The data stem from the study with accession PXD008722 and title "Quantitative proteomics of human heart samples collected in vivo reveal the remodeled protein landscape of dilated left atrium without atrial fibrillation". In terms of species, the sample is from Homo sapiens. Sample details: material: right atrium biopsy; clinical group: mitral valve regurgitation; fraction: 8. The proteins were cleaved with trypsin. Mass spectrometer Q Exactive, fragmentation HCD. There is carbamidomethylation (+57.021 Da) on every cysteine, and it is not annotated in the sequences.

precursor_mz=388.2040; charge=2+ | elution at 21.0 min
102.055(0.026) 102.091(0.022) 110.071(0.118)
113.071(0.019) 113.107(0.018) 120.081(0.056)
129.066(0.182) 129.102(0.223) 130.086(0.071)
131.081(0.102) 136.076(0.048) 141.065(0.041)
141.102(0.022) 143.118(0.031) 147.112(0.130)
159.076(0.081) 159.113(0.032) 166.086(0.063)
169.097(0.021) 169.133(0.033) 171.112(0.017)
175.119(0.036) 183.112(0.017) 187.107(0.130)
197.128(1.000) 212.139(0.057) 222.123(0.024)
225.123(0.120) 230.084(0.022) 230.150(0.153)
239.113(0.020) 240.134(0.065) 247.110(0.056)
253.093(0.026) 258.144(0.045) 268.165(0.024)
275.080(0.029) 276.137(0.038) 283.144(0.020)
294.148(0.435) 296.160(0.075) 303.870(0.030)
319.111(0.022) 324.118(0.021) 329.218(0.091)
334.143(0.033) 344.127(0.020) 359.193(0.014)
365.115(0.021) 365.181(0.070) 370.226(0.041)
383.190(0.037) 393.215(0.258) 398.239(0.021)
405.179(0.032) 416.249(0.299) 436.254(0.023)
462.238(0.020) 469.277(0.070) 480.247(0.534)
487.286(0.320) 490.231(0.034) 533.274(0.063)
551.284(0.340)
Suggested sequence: [Gln->pyro-Glu]-QIASVM[Oxidation]K
Confidence in the match: very strong, 99%
Lower-ranked matches: none
Calculated mass: 774.3946 Da
Explained intensity: 80%
Backbone bonds with an ion: 5 of 6
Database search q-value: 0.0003
Source protein: Aspartate aminotransferase, cytoplasmic (GOT1, P17174)
Species: Homo sapiens
Observed mass: 774.393 Da
Stretches of unproven order: Q1-I2
Labelled peaks:
  129.102 y1-H2O
  130.086 y1-NH3
  131.081 internal AS-CO
  141.065 internal AS-H2O
  147.112 y1
  159.076 internal AS
  159.113 internal SV-CO
  169.097 internal SV-H2O
  187.107 internal SV
  197.128 a2
  225.123 b2
  230.150 y2-CH4SO
  240.134 internal ASV-H2O
  247.110 internal VM[Oxidation]
  258.144 internal ASV
  268.165 a3
  276.137 y2-H2O
  294.148 y2
  296.160 b3
  329.218 y3-CH4SO
  334.143 internal SVM[Oxidation]
  365.181 b4-H2O
  383.190 b4
  393.215 y3
  405.179 internal ASVM[Oxidation]
  416.249 y4-CH4SO
  462.238 y4-H2O
  480.247 y4
  487.286 y5-CH4SO
  533.274 y5-H2O
  551.284 y5